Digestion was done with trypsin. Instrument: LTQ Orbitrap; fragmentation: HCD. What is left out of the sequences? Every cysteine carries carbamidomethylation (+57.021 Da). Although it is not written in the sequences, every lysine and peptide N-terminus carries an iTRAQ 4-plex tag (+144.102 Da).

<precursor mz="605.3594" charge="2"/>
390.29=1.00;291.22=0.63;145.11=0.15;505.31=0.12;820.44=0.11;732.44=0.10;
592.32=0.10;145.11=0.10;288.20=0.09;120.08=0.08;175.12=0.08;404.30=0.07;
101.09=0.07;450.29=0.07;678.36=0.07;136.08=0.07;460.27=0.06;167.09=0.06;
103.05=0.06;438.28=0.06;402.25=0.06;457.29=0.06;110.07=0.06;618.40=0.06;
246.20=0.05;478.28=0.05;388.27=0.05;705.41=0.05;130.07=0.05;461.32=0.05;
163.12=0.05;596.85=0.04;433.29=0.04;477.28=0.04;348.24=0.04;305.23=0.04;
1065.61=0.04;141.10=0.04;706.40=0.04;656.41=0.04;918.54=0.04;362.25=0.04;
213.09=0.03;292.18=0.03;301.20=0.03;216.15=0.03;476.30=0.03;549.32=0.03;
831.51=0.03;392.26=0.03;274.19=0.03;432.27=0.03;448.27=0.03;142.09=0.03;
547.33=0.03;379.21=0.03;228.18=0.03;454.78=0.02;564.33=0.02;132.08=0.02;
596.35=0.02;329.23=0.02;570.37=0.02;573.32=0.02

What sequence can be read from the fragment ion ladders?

Precursor: m/z 605.3594; charge: 2+; neutral mass: 1208.704 Da.

Start at 19.018 (water plus a proton) and follow the y series from the C-terminus:
y1 291.22: +272.20 = K(+144.10)
y2 390.29: +99.07 = V
y3 505.31: +115.02 = D
y4 618.40: +113.09 = L/I
y5 732.44: +114.04 = N
y6 831.51: +99.07 = V
y7 918.54: +87.03 = S
Subtracting the last y ion from MH+: 291.17 = F with the terminal +144.10

b series, N-terminal end first, starting from the mass of a proton (1.007):
b1 292.18: +291.17 = F with the terminal +144.10
b2 379.21: +87.03 = S
b3 478.28: +99.07 = V
b4 592.32: +114.04 = N
b5 705.41: +113.09 = L/I
b6 820.44: +115.03 = D
Step from the final b ion to the whole peptide (MH+ - H2O): 371.26 = a gap that fits K(+144.10) + V (order open)

Assigned peptide FSVNLDVK, theoretical mass 1208.701 Da. The mass differences alone cannot distinguish L from I.

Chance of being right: 99%
Interpreted peaks:
390.29 → y2
291.22 → y1
505.31 → y3
820.44 → b6
732.44 → y5
592.32 → b4
120.08 → imm. F
450.29 → a3
460.27 → b3-H2O
618.40 → y4
478.28 → b3
705.41 → b5
596.85 → p-NH3++
918.54 → y7
292.18 → b1
831.51 → y6
274.19 → y1-NH3
379.21 → b2
564.33 → a4
596.35 → p-H2O++